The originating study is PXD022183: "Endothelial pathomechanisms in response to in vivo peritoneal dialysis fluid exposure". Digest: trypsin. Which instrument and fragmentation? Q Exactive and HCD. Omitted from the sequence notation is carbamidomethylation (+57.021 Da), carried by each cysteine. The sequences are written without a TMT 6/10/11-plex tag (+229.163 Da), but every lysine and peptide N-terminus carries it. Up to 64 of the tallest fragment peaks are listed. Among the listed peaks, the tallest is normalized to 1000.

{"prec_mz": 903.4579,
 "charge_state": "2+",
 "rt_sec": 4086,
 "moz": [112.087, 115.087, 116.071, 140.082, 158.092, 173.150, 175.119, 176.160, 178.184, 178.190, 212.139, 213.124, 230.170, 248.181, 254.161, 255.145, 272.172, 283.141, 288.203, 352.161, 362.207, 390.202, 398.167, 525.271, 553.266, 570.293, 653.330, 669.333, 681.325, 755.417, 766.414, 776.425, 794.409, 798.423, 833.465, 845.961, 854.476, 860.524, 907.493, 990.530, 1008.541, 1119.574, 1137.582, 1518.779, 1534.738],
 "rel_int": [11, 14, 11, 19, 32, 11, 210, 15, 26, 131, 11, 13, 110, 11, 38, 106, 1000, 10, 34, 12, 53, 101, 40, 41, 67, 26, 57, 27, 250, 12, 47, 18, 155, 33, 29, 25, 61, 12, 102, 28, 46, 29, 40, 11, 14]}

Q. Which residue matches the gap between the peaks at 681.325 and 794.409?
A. A residue mass of 113.084, that of leucine or isoleucine (L/I), matches the observed gap of 113.084.

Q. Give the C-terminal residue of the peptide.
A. Arginine [R].

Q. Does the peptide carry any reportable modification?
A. No, none.

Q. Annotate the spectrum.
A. 175.119 [y1]; 272.172 [y2]; 669.333 [y6]; 390.202 [b1]; 553.266 [b2]; 681.325 [b3]; 794.409 [b4]; 907.493 [b5]; 1008.541 [b6]; 1137.582 [b7]; 1534.738 [b11]; 158.092 [y1-NH3]; 254.161 [y2-H2O]; 255.145 [y2-NH3]; 990.530 [b6-H2O]; 1119.574 [b7-H2O]; 362.207 [a1]; 525.271 [a2]; 653.330 [a3]; 766.414 [a4]; 283.141 [int PNA]; 398.167 [int PNAD]; 112.087 [immonium R-NH3]; 230.170 [intact tag]

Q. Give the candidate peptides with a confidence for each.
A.
1. CYQILTEPNADPR: firm

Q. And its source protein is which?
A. Importin-7 (IPO7, O95373), residues 415 to 427.

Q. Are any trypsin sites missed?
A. None present.

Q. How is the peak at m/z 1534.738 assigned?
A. It is b11 at m/z 1534.738: the first 11 residues (CYQILTEPNAD), charge 1+.

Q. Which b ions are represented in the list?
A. b1, b2, b3, b4, b5, b6, b7 and b11.